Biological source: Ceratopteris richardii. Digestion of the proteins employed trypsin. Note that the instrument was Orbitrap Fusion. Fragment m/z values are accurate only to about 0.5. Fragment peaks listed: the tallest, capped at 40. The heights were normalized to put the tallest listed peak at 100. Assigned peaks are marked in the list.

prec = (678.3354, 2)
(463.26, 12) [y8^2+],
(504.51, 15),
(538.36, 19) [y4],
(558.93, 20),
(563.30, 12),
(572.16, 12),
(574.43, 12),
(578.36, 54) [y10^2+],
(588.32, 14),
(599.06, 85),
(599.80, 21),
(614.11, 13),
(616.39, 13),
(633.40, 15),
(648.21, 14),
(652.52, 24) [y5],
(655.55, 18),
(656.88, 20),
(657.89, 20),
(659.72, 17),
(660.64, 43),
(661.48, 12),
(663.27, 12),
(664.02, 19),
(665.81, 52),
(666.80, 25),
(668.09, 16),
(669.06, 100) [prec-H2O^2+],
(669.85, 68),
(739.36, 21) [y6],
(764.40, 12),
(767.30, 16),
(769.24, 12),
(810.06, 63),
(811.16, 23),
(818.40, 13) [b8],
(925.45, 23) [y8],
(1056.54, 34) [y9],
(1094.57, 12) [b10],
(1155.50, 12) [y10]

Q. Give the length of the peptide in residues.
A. Its length is 12 residues.

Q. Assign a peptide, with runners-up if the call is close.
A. SIVMDASNYLSR - 99%

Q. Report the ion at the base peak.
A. The m/z 669.06 peak is prec-H2O^2+, meaning the whole peptide after loss of water.

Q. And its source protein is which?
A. Acyl-coenzyme A oxidase (KP509_02G041400, A0A8T2VC69), residues 286 to 297.

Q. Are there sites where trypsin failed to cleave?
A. None present.